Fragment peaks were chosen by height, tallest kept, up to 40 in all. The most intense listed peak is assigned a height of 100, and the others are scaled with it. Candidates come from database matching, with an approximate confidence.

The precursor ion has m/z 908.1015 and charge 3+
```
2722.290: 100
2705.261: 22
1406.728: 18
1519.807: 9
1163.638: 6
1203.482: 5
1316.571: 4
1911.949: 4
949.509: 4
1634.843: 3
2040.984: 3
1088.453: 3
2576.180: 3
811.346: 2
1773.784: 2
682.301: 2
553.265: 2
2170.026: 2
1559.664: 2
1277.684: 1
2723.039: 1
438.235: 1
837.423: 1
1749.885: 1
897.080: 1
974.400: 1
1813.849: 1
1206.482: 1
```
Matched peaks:
438.24: y3
553.27: y4
682.30: y5
811.35: y6
974.40: y7
1088.45: y8
1203.48: y9
1316.57: y10
1559.66: y12
1773.78: y13
949.51: b8
1163.64: b9
1277.68: b10
1406.73: b11
1519.81: b12
1634.84: b13
1911.95: b15
2040.98: b16
2170.03: b17
2576.18: b20
2722.29: parent
Peptide candidates:
  LLTQHENIK[hydroxyisobutyryl]NEIDNYEEDYQK, 90%
Precursor mass error: +2.1 ppm
Bond coverage: 12 of 20
Protein match: Spectrin beta chain, non-erythrocytic 1 (Sptbn1, Q62261)
Residues: 1100-1120
Organism: Mus musculus
Residues the ladder does not order: L1-I8, Y19-Q20

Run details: The origin of the sample is Mus musculus. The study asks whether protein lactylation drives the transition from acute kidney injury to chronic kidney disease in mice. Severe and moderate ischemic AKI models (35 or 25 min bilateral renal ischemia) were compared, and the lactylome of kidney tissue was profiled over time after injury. Recorded for this sample: material: kidney. For digestion, trypsin was used. MS instrument: timsTOF Pro. Fragment peaks have been charge-reduced to 1+ wherever their charge could be determined.